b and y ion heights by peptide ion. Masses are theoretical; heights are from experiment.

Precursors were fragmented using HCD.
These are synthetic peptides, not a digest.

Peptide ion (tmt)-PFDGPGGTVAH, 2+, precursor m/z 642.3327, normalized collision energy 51
mass: 156.077 h: 9999 ion: y(1)
mass: 227.114 h: 1100 ion: y(2)
mass: 327.223 h: 100 ion: b(1)
mass: 474.291 h: 1100 ion: b(2)
mass: 589.318 h: 5297 ion: b(3)
mass: 646.340 h: 3701 ion: b(4)
mass: 743.393 h: 200 ion: b(5)
mass: 800.414 h: 700 ion: b(6)
mass: 857.435 h: 800 ion: b(7)
mass: 958.483 h: 100 ion: b(8)

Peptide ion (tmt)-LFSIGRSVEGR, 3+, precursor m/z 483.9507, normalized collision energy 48
mass: 175.119 h: 4899 ion: y(1)
mass: 232.140 h: 9999 ion: y(2)
mass: 343.254 h: 9198 ion: b(1)
mass: 352.196 h: 300 ion: y(6)(2+)
mass: 361.183 h: 1999 ion: y(3)
mass: 380.707 h: 200 ion: y(7)(2+)
mass: 437.249 h: 300 ion: y(8)(2+)
mass: 452.284 h: 1400 ion: b(6)(2+)
mass: 460.251 h: 1600 ion: y(4)
mass: 480.765 h: 300 ion: y(9)(2+)
mass: 490.323 h: 7099 ion: b(2)
mass: 495.800 h: 500 ion: b(7)(2+)
mass: 547.283 h: 3300 ion: y(5)
mass: 554.299 h: 600 ion: y(10)(2+)
mass: 577.355 h: 5898 ion: b(3)
mass: 609.856 h: 200 ion: b(9)(2+)
mass: 638.367 h: 200 ion: b(10)(2+)
mass: 690.439 h: 500 ion: b(4)
mass: 747.460 h: 600 ion: b(5)

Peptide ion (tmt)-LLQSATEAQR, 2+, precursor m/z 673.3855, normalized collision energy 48
mass: 175.119 h: 8700 ion: y(1)
mass: 303.178 h: 1000 ion: y(2)
mass: 343.254 h: 9999 ion: b(1)
mass: 374.215 h: 4099 ion: y(3)
mass: 456.338 h: 5600 ion: b(2)
mass: 503.257 h: 600 ion: y(4)
mass: 584.397 h: 4399 ion: b(3)
mass: 604.305 h: 500 ion: y(5)
mass: 671.429 h: 3401 ion: b(4)
mass: 675.342 h: 600 ion: y(6)
mass: 742.466 h: 1700 ion: b(5)
mass: 762.374 h: 700 ion: y(7)
mass: 843.514 h: 600 ion: b(6)
mass: 890.433 h: 600 ion: y(8)
mass: 972.556 h: 400 ion: b(7)
mass: 1003.517 h: 600 ion: y(9)